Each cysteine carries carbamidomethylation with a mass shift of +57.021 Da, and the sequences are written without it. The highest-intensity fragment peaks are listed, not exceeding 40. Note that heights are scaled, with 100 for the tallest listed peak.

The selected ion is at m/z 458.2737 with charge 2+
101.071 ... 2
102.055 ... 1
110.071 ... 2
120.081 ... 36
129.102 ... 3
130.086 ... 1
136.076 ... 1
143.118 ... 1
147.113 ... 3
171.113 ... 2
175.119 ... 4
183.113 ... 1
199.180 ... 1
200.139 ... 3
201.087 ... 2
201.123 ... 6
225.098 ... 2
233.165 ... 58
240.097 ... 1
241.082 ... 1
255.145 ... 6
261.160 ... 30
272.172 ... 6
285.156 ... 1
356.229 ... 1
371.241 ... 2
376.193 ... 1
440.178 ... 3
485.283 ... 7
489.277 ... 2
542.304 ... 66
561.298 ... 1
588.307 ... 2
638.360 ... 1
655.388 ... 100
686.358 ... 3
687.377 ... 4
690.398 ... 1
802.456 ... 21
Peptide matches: {"LFIGNVPR": "99%"}
Modified residues: none
Measured neutral mass: 914.533 Da
Stretches of unproven order: none
Labelled peaks: immonium F at 120.081 | IG-CO internal at 143.118 | IG internal at 171.113 | y1+ at 175.119 | a2+ at 233.165 | y2-NH3+ at 255.145 | b2+ at 261.160 | y2+ at 272.172 | IGN internal at 285.156 | y3+ at 371.241 | y4+ at 485.283 | y5+ at 542.304 | y6-NH3+ at 638.360 | y6+ at 655.388 | y7+ at 802.456

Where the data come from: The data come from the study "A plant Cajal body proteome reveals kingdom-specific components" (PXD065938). The sample material stems from Nicotiana benthamiana. Sample details: material: leaf nuclear fractions and isolated Cajal bodies; extract: fluorescence-activated sorted nuclei and particles, crosslink reversed; method: label-free, Orbitrap Exploris 480, top20 HCD; pooled peak list. The proteins were cleaved with trypsin. Charge deconvolution was applied to those fragments whose charge was readable.